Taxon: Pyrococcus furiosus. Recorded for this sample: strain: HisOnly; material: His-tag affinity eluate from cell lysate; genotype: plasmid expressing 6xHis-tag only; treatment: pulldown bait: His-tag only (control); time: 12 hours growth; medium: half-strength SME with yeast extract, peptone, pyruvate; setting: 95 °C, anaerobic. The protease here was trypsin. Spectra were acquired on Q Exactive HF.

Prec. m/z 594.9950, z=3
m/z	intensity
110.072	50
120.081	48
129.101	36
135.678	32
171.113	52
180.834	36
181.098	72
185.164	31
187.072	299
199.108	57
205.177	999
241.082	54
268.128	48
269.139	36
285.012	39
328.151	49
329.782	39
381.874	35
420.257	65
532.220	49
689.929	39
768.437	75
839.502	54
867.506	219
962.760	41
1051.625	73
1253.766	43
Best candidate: IVIRGDNVLAISPTEEG
Estimated probability: 0.90
Elemental formula: C77H131N21O27; Monoisotopic mass: 1781.9523 Da; Mass error: +6.1 ppm; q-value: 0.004; From protein: Putative snRNP Sm-like protein (PF1542, Q8U0P4); Residues: 60-76; Organism: Pyrococcus furiosus
Fragment assignments:
110.072	50	none
120.081	48	none
129.101	36	none
135.678	32	none
171.113	52	none
180.834	36	none
181.098	72	none
185.164	31	a2
187.072	299	y2-H2O
199.108	57	none
205.177	999	none
241.082	54	none
268.128	48	none
269.139	36	none
285.012	39	none
328.151	49	int PTE
329.782	39	none
381.874	35	none
420.257	65	none
532.220	49	y5
689.929	39	none
768.437	75	b7
839.502	54	none
867.506	219	b8
962.760	41	none
1051.625	73	b10
1253.766	43	none